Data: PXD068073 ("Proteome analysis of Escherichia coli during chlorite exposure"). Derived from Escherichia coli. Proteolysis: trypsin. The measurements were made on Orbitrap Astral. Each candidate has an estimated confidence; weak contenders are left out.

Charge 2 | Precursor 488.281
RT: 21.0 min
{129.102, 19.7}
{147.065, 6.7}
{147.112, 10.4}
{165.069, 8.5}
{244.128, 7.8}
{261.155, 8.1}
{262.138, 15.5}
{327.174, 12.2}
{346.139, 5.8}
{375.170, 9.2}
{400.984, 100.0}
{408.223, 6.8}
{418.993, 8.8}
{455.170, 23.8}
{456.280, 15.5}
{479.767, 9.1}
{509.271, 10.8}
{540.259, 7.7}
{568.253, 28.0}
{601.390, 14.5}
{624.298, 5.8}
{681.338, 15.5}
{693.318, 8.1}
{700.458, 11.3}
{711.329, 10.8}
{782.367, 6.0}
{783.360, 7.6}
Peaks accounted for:
- y1, 147.112
- y2, 262.138
- y5, 601.390
- y6, 700.458
- b3, 375.170
- y1-H2O, 129.102
- y2-H2O, 244.128
- prec-CH4SO++, 456.280
- prec-NH3++, 479.767
Proposed sequence: M[+15.9949]QVILLDK (prob. 99%)
PTMs: oxidation on M1
Calculated monoisotopic mass: 974.5471 Da
Bonds covered: 4 of 7
Species: Escherichia coli
Precursor neutral mass: 974.547 Da
Residues the ladder does not order: M1-Q2